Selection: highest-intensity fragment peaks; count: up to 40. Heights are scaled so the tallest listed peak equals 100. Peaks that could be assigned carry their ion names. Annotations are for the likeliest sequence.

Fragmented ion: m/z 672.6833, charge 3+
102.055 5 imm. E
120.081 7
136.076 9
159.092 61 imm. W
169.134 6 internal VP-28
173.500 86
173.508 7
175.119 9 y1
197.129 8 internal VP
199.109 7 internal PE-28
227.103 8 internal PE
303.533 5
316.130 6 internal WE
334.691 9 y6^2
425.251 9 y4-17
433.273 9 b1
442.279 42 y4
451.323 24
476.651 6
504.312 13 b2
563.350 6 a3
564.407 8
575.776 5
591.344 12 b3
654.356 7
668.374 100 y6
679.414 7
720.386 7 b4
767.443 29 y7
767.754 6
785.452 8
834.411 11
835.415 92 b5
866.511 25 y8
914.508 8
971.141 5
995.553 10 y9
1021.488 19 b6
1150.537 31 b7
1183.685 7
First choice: [+304.2071]-QASEDWEVVPEPVAR 99%
Mods: a TMTpro tag on the N-terminus; Theoretical neutral mass: 2015.0285 Da; Share of listed intensity explained: 71%; Protein's organism: Mus musculus; Precursor neutral mass: 2015.028 Da; Stretches of unproven order: P10-E11, P12-A14

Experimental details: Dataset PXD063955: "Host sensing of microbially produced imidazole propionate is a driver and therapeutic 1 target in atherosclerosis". In terms of species, the sample is from Mus musculus. Enzyme: trypsin. Which instrument and fragmentation? Orbitrap Fusion and HCD.